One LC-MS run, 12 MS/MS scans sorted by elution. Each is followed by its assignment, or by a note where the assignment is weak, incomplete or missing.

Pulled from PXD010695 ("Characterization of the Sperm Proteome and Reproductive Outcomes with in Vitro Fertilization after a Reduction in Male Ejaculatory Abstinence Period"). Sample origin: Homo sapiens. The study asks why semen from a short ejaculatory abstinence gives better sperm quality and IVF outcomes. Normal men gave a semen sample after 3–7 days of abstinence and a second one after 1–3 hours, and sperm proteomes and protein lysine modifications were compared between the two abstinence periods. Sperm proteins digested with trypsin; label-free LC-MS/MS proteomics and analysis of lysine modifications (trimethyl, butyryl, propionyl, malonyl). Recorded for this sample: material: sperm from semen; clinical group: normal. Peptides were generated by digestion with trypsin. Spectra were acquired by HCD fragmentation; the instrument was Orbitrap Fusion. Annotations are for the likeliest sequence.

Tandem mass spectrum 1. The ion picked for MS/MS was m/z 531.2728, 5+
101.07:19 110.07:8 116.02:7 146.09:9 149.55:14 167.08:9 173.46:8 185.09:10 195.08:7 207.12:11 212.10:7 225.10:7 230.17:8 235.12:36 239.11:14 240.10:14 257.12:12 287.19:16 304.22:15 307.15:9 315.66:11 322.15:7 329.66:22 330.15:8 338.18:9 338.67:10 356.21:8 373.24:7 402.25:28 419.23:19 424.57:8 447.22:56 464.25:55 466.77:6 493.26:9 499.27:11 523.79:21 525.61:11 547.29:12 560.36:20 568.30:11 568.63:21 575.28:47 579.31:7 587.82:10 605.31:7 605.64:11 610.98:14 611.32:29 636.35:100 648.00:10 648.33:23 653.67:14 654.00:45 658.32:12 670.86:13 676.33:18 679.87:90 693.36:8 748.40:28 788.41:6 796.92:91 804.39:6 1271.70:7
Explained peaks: 636.35 is y9^2 | 796.92 is y12^2 | 679.87 is y10^2 | 447.22 is b2 | 575.28 is b3 | 235.12 is internal PH | 748.40 is y11^2 | 402.25 is y5^2 | 523.79 is y7^2 | 560.36 is y3 | 419.23 is a2 | 101.07 is imm. Q | 676.33 is b4 | 287.19 is b1 | 670.86 is y10-H2O^2 | 257.12 is internal QQ | 547.29 is a3 | 658.32 is b4-H2O | 499.27 is y11^3 | 207.12 is internal PH-CO | 185.09 is internal SP | 587.82 is y8^2 | 167.08 is internal SP-H2O | 230.17 is whole tag | 424.57 is y9^3 | 110.07 is imm. H | 693.36 is y16^3 | 322.15 is internal PHS | 225.10 is internal HS | 579.31 is y8-NH3^2 | 1271.70 is y9 | 466.77 is y6^2 | 804.39 is b5 | 788.41 is y12-NH3^2
Peptide call: [+229.1629]-GC[+57.0215]QTQQQPHSPQNESRPSK[+229.1629] (99%)
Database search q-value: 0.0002
Protein: Sperm mitochondrial-associated cysteine-rich protein (SMCP, P49901)

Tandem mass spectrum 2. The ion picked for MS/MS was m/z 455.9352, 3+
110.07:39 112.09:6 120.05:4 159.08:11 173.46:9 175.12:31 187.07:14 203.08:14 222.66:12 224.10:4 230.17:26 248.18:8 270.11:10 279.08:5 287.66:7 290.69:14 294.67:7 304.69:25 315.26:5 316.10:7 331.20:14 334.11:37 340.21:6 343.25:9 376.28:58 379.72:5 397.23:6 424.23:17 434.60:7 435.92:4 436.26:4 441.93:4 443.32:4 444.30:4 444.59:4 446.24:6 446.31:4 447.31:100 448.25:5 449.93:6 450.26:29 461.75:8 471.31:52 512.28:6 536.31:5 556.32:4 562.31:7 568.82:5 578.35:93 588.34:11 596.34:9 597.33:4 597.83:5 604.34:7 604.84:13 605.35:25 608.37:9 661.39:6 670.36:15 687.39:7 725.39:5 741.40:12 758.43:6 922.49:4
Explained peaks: 471.31 is b2 | 110.07 is imm. H | 175.12 is y1 | 450.26 is p-NH3^3 | 230.17 is whole tag | 304.69 is b3^2 | 670.36 is y5-NH3 | 331.20 is b4-H2O^2 | 222.66 is y3^2 | 741.40 is y6-NH3 | 608.37 is b3 | 596.34 is b8^2 | 343.25 is b1 | 461.75 is b6^2 | 687.39 is y5 | 397.23 is b5^2 | 340.21 is b4^2 | 112.09 is imm. R-NH3 | 449.93 is p-H2O^3 | 512.28 is y8^2 | 661.39 is b4-H2O | 758.43 is y6 | 448.25 is y7^2 | 379.72 is y6^2 | 315.26 is a1 | 443.32 is a2 | 444.30 is y3 | 922.49 is b6 | 556.32 is y4-NH3
Peptide call: [+229.1629]-LQHANELRR (99%)
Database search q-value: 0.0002
Protein: Cilia- and flagella-associated protein 45 (CFAP45, Q9UL16)

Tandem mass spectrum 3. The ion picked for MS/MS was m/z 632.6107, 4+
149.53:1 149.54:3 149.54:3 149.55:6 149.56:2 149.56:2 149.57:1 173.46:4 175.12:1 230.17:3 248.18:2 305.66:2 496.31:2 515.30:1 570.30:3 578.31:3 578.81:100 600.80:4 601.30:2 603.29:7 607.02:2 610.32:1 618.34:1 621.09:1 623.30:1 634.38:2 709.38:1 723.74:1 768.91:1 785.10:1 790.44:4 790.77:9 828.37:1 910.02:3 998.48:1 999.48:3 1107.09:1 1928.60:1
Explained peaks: 230.17 is whole tag | 910.02 is y9^2 | 496.31 is y4^2 | 305.66 is b3^2 | 607.02 is y9^3 | 723.74 is y12^3 | 709.38 is b4 | 610.32 is b3 | 768.91 is b9^2
Peptide call: [+229.1629]-EHNVPEEK[+229.1629]DEK[+229.1629]EK[+229.1629] (90%)
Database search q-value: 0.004
Protein: Syntaxin-binding protein 5 (STXBP5, Q5T5C0)

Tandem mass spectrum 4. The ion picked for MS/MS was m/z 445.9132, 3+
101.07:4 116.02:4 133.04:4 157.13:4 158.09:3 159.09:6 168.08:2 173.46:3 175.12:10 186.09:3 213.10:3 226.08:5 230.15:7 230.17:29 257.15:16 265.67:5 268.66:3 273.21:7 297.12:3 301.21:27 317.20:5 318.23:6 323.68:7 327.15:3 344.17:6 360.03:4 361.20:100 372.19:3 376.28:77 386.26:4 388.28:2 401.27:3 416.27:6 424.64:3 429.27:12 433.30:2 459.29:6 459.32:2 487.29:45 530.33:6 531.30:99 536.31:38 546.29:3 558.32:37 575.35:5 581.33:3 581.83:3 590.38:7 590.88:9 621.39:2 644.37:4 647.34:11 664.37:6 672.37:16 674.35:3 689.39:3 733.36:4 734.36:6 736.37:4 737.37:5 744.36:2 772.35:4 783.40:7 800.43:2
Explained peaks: 376.28 is y1 | 487.29 is b2 | 536.31 is y2 | 558.32 is b3 | 230.17 is whole tag | 301.21 is b1 | 672.37 is b4 | 647.34 is y3-NH3 | 273.21 is a1 | 783.40 is b5-NH3 | 459.29 is a2 | 159.09 is imm. W | 530.33 is a3 | 664.37 is y3 | 133.04 is imm. C(cam) | 101.07 is imm. Q | 644.37 is a4 | 268.66 is y2^2 | 158.09 is internal AN-CO | 186.09 is internal AN | 800.43 is b5
Peptide call: [+229.1629]-AWANQC[+57.0215]K[+229.1629] (99%)
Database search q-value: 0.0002
Protein: GLIPR1-like protein 1 (GLIPR1L1, Q6UWM5)

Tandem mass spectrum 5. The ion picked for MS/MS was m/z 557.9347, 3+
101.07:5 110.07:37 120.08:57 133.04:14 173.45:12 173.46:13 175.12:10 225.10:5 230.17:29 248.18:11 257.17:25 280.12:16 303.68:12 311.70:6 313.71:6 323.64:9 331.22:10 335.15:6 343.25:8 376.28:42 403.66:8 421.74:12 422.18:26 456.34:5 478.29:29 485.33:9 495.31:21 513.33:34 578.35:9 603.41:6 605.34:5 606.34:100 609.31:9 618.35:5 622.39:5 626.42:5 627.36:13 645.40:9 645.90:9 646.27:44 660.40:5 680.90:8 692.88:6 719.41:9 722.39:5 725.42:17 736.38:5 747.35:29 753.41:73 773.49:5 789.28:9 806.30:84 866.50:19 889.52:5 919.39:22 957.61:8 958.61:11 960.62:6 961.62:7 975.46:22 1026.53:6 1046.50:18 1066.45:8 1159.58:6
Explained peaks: 606.34 is b3 | 806.30 is y6 | 753.41 is b4 | 120.08 is imm. F | 646.27 is y5 | 110.07 is imm. H | 230.17 is whole tag | 478.29 is b2 | 422.18 is y3 | 919.39 is y7 | 866.50 is b5 | 725.42 is a4 | 280.12 is y4^2 | 133.04 is imm. C(cam) | 175.12 is y1 | 331.22 is b1 | 578.35 is a3 | 323.64 is y5^2 | 789.28 is y6-NH3 | 1066.45 is y8 | 403.66 is y6^2 | 1026.53 is b6 | 335.15 is y2 | 736.38 is b4-NH3 | 101.07 is imm. Q | 225.10 is internal SH
Peptide call: [+229.1629]-TFQFLC[+57.0215]SHSC[+57.0215]R (99%)
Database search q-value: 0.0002
Protein: Gem-associated protein 4 (GEMIN4, P57678)

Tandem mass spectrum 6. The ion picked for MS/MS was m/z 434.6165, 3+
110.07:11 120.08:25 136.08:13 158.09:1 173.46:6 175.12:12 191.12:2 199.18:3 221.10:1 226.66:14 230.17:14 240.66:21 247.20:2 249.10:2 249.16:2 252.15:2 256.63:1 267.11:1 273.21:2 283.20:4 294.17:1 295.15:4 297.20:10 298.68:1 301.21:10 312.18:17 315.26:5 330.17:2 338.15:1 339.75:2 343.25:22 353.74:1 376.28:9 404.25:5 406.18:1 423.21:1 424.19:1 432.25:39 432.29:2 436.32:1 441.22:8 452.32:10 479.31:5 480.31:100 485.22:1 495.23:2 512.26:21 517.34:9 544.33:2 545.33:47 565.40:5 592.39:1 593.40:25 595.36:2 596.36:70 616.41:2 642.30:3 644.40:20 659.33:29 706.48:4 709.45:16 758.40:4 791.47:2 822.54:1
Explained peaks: 480.31 is b2 | 596.36 is y3 | 593.40 is b3 | 343.25 is b1 | 240.66 is b2^2 | 709.45 is y4 | 230.17 is whole tag | 136.08 is imm. Y | 110.07 is imm. H | 452.32 is a2 | 297.20 is b3^2 | 376.28 is y1 | 315.26 is a1 | 565.40 is a3 | 706.48 is b4 | 822.54 is y5 | 353.74 is b4^2 | 298.68 is y3^2
Peptide call: [+229.1629]-LHLLYGK[+229.1629] (95%)
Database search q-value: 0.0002
Protein: Adhesion G-protein coupled receptor G1 (ADGRG1, Q9Y653)
Looks chimeric with: [+229.1629]-AMLVFAEHR, 3+, precursor 434.91. Ions: 175.12 is y1 | 312.18 is y2 | 432.25 is b2 | 441.22 is y3 | 512.26 is y4 | 545.33 is b3 | 644.40 is b4 | 659.33 is y5 | 758.40 is y6 | 791.47 is b5

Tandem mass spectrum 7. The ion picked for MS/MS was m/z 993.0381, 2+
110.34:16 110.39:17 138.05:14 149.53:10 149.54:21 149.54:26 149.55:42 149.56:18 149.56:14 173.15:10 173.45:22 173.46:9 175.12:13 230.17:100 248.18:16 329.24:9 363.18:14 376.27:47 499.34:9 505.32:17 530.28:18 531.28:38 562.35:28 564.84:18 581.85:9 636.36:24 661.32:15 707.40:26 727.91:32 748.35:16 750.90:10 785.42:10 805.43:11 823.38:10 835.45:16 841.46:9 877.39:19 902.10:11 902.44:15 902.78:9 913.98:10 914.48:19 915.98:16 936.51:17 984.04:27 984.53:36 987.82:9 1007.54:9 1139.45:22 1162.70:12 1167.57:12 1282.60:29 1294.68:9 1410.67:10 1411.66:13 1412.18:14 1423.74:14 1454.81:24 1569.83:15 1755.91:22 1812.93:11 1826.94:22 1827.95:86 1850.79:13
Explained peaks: 230.17 is whole tag | 376.27 is y1 | 531.28 is b2 | 984.53 is p-NH3^2 | 727.91 is y7^2 | 562.35 is y2 | 984.04 is p-H2O^2 | 1454.81 is y7 | 1569.83 is y8 | 1423.74 is b7 | 1162.70 is y5 | 805.43 is y4 | 785.42 is y8^2 | 823.38 is b4 | 581.85 is y5^2 | 1294.68 is b6
Peptide call: [+229.1629]-WDYEK[+229.1629]NEWK[+229.1629] (99%)
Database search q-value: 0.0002
Protein: Cytochrome c oxidase subunit 4 isoform 1, mitochondrial (COX4I1, P13073)

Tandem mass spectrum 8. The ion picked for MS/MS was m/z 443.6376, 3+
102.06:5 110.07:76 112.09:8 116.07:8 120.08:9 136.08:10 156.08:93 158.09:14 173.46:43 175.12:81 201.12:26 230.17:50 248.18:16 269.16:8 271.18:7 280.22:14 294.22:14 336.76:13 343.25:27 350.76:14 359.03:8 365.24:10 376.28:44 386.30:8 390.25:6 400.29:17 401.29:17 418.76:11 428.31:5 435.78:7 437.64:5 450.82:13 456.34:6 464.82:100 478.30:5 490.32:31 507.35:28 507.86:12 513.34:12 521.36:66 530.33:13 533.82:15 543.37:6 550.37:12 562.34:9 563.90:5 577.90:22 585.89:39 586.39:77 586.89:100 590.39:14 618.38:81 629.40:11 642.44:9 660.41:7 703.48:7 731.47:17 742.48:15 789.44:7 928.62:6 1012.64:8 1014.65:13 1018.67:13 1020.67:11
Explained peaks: 464.82 is b4^2 | 175.12 is y1 | 521.36 is b5^2 | 230.17 is whole tag | 577.90 is b6^2 | 401.29 is y3 | 400.29 is b3^2 | 742.48 is y6 | 294.22 is b1^2 | 158.09 is y1-NH3 | 350.76 is b2^2 | 530.33 is y4 | 629.40 is y5 | 112.09 is imm. R-NH3 | 271.18 is y2-NH3 | 928.62 is b4 | 102.06 is imm. E | 437.64 is p-H2O^3
Peptide call: [+229.1629]-K[+229.1629]LVELLR (65%); alternatively [+229.1629]-K[+229.1629]LVEILR (35%)

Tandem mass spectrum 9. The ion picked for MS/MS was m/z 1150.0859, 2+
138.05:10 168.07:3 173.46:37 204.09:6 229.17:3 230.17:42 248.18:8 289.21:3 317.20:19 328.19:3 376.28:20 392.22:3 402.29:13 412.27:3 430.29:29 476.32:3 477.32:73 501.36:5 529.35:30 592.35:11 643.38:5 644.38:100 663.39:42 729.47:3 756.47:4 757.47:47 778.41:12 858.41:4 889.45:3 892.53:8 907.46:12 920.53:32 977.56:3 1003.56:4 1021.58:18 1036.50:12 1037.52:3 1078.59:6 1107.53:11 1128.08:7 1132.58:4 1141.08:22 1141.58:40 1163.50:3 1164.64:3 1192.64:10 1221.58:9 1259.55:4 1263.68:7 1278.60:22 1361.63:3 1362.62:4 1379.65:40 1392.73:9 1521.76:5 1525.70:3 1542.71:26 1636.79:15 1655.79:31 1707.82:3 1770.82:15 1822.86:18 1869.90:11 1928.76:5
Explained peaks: 644.38 is b4 | 477.32 is y2 | 757.47 is b5 | 230.17 is whole tag | 663.39 is y4 | 1141.58 is p-NH3^2 | 1379.65 is y11 | 920.53 is b6 | 1655.79 is y13 | 529.35 is b3 | 430.29 is b2 | 1542.71 is y12 | 1141.08 is p-H2O^2 | 1278.60 is y10 | 376.28 is y1 | 317.20 is b1 | 1021.58 is b7 | 1822.86 is b15 | 1770.82 is y14 | 1636.79 is b13 | 402.29 is a2 | 1036.50 is y7 | 907.46 is y6 | 778.41 is y5 | 592.35 is y3 | 1869.90 is y15 | 1107.53 is y8 | 1192.64 is b9 | 1221.58 is y9 | 1392.73 is b11 | 892.53 is a6 | 1263.68 is b10 | 1078.59 is b8 | 501.36 is a3 | 1521.76 is b12 | 1362.62 is y11-NH3 | 1003.56 is b7-H2O | 729.47 is a5 | 1707.82 is b14 | 1361.63 is y11-H2O | 889.45 is y6-H2O | 328.19 is internal IVD | 289.21 is a1 | 412.27 is b2-H2O
Peptide call: [+229.1629]-SIVDLYTGNAEEDADTK[+229.1629] (99%)
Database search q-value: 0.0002
Protein: ERO1-like protein beta (ERO1B, Q86YB8)

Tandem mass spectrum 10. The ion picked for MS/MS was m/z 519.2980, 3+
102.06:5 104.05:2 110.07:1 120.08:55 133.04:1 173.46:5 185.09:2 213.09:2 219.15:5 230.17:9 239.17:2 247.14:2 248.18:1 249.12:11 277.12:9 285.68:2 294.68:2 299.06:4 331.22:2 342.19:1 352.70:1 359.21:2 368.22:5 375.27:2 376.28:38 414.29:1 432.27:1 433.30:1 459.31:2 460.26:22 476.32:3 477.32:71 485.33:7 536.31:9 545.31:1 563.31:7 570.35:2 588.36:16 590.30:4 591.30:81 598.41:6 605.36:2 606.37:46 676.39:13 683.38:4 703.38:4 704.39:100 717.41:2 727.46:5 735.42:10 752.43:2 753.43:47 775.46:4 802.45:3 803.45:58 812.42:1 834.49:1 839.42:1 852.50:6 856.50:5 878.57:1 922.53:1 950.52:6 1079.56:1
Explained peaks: 704.39 is b4 | 591.30 is b3 | 477.32 is y2 | 803.45 is b5 | 120.08 is imm. F | 753.43 is y4 | 606.37 is y3 | 376.28 is y1 | 460.26 is b2 | 588.36 is y3-H2O | 676.39 is a4 | 249.12 is internal FE-CO | 735.42 is y4-H2O | 230.17 is whole tag | 277.12 is internal FE | 563.31 is a3 | 852.50 is y5 | 950.52 is b6 | 219.15 is internal VF-CO | 102.06 is imm. E | 368.22 is y4-H2O^2 | 775.46 is a5 | 247.14 is internal VF | 459.31 is y2-H2O | 104.05 is imm. M | 331.22 is b1 | 294.68 is y3-H2O^2 | 239.17 is y2^2 | 834.49 is y5-H2O | 1079.56 is b7 | 432.27 is a2 | 922.53 is a6
Peptide call: [+229.1629]-TEMIVFETK[+229.1629] (99%)
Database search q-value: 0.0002
Protein: Golgi-associated RAB2 interactor protein 3 (GARIN3, Q8TC56)

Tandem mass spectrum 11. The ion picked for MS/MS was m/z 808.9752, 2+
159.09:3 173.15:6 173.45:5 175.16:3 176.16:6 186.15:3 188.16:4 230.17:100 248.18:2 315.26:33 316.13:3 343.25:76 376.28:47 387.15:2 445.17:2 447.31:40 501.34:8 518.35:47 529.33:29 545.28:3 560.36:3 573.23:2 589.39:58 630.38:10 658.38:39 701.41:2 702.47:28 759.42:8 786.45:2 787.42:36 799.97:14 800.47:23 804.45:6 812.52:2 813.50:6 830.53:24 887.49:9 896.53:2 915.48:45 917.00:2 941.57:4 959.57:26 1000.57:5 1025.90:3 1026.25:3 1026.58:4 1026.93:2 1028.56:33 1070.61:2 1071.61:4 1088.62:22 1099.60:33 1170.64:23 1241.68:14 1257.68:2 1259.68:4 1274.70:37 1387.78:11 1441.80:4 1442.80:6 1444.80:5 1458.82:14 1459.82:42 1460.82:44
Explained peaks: 230.17 is whole tag | 343.25 is b1 | 589.39 is y4 | 518.35 is y3 | 376.28 is y1 | 915.48 is b5 | 447.31 is y2 | 658.38 is b3 | 1274.70 is y9 | 787.42 is b4 | 1028.56 is b6 | 315.26 is a1 | 1099.60 is b7 | 529.33 is b2 | 702.47 is y5 | 959.57 is y7 | 830.53 is y6 | 800.47 is p-NH3^2 | 1170.64 is b8 | 1088.62 is y8 | 1241.68 is b9 | 799.97 is p-H2O^2 | 630.38 is a3 | 887.49 is a5 | 759.42 is a4 | 501.34 is a2 | 813.50 is y6-NH3 | 1000.57 is a6 | 941.57 is y7-H2O | 1071.61 is a7 | 159.09 is imm. W | 316.13 is internal WE | 1070.61 is y8-H2O | 445.17 is internal WEE | 573.23 is internal WEEQ | 387.15 is internal EEQ
Peptide call: [+229.1629]-LWEEQLAAAK[+229.1629] (99%)
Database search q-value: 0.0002
Protein: Glucosidase 2 subunit beta (PRKCSH, P14314)

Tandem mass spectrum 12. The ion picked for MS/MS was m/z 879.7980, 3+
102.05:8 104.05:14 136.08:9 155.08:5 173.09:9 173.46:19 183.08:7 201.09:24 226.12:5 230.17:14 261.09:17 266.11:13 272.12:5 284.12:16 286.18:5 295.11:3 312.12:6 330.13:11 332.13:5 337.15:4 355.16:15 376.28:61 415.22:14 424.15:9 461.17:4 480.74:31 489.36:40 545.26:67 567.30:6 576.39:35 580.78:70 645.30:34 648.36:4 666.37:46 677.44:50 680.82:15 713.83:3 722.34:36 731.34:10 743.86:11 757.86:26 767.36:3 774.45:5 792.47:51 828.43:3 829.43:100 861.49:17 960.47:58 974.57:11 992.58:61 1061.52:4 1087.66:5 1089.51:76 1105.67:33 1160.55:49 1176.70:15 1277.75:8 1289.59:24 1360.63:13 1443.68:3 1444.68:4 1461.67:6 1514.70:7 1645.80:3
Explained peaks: 829.43 is b5 | 1089.51 is b7 | 992.58 is y7 | 376.28 is y1 | 960.47 is b6 | 792.47 is y5 | 677.44 is y4 | 1160.55 is b8 | 666.37 is b4 | 489.36 is y2 | 576.39 is y3 | 1105.67 is y8 | 1289.59 is b9 | 201.09 is internal EA | 261.09 is internal ME | 861.49 is y6-H2O | 1176.70 is y9 | 104.05 is imm. M | 230.17 is whole tag | 1360.63 is b10 | 330.13 is internal EAE | 974.57 is y7-H2O | 424.15 is internal YME | 136.08 is imm. Y | 173.09 is internal AT | 102.05 is imm. E | 1277.75 is y10 | 183.08 is internal EA-H2O | 1514.70 is b12-H2O | 567.30 is b3 | 1461.67 is b11 | 312.12 is internal EAE-H2O | 774.45 is y5-H2O | 272.12 is internal AEA | 286.18 is internal TAL | 155.08 is internal AT-H2O | 332.13 is internal MEA | 1087.66 is y8-H2O | 648.36 is b4-H2O | 1444.68 is b11-H2O+i | 461.17 is internal MEAE | 1061.52 is a7 | 1645.80 is b13 | 295.11 is internal YM | 1443.68 is b11-H2O
Peptide call: [+229.1629]-YSSVYMEAEATALLSDTSLK[+229.1629] (99%)
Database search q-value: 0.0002
Protein: Calcium-binding tyrosine phosphorylation-regulated protein (CABYR, O75952)